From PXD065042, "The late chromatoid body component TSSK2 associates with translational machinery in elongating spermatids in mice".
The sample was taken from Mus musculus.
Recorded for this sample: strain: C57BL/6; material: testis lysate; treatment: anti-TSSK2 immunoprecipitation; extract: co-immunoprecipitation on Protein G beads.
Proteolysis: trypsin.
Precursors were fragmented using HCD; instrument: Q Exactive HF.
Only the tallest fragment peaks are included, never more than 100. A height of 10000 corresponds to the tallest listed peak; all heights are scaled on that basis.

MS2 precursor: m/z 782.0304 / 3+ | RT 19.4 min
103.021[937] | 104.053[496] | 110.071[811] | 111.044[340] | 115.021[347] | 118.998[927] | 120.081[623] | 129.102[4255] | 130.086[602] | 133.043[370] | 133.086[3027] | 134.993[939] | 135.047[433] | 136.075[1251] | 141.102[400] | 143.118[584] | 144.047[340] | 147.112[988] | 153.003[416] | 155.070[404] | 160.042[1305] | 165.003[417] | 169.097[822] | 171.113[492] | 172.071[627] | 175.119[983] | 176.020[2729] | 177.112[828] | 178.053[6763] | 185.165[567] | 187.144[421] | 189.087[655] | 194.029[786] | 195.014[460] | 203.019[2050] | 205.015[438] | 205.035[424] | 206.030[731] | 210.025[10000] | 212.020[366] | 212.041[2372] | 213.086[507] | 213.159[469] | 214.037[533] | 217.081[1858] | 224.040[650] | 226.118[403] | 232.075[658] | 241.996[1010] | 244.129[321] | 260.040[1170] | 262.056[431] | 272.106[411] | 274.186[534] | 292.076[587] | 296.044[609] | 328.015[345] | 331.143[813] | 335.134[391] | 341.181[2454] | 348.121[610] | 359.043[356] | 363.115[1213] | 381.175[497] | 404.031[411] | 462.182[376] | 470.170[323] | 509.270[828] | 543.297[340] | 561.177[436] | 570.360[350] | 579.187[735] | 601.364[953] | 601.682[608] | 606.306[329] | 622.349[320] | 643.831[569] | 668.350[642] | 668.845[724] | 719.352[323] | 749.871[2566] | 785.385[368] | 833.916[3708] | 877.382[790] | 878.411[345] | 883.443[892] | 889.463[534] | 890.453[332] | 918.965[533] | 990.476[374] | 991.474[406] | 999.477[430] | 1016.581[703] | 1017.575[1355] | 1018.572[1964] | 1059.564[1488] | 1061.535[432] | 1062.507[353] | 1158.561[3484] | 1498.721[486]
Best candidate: SEMC(+57.02)AVPAPDKPALSEEEVER
Estimated confidence: 99%
Modified residues: carbamidomethylation on C4 | Chemical formula: C97H158N26O37S2 | Calculated mass: 2343.0723 Da | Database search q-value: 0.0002 | Protein's organism: Mus musculus | Neutral mass: 2343.069 Da
Peak assignments:
immonium M: 104.053
immonium C(cam): 133.043
y1: 175.119
a2: 189.087
b2: 217.081
b3: 348.121
b5-H2O: 561.177
b5: 579.187
y11++: 643.831
y13++: 749.871
y14++: 785.385
y15++: 833.916
y7: 877.382
y16++: 883.443
y17++: 918.965
y8: 990.476
y8 isotope: 991.474
y10: 1158.561
y13: 1498.721